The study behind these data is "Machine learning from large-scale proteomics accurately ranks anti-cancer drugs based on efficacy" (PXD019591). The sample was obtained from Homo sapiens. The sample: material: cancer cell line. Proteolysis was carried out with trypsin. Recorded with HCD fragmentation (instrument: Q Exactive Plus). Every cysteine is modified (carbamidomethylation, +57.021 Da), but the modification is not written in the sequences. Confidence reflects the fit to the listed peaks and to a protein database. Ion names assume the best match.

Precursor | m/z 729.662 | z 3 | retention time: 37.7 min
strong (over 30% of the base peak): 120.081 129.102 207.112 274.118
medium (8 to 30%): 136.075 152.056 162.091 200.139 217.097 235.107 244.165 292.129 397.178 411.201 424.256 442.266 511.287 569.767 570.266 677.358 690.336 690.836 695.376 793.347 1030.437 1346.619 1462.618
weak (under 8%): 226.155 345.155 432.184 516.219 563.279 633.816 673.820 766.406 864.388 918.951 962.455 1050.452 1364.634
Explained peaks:
* 120.08 = Imm-F
* 129.10 = y1-H2O
* 200.14 = internal AK
* 207.11 = a2
* 217.10 = b2-H2O
* 226.16 = y2-H2O
* 235.11 = b2
* 244.17 = y2
* 274.12 = b3-H2O
* 292.13 = b3
* 397.18 = y7^2
* 424.26 = y4-H2O
* 442.27 = y4
* 511.29 = y5-H3PO4
* 695.38 = y7-H3PO4
* 766.41 = y8-H3PO4
* 793.35 = y7
* 864.39 = y8
* 1050.45 = y10
* 1364.63 = y14-H3PO4
* 1462.62 = y14
Ranking: {"FSGFSAKPNNSGEAPSS[Phospho]PTPK": "85%", "something unlisted": "15%"}
PTMs: phosphorylation on S17 | Elemental formula: C92H140N25O35P | Explained intensity: 69% | Cleavages seen: 8 of 20 | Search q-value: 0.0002 | From protein: DNA ligase 3 (LIG3, P49916) | Residues: 226-246 | Taxon: Homo sapiens | Order not shown by the fragments: F1-S2, F4-K7, P8-S11, G12-E13, P15-S17, P18-T19, P20-K21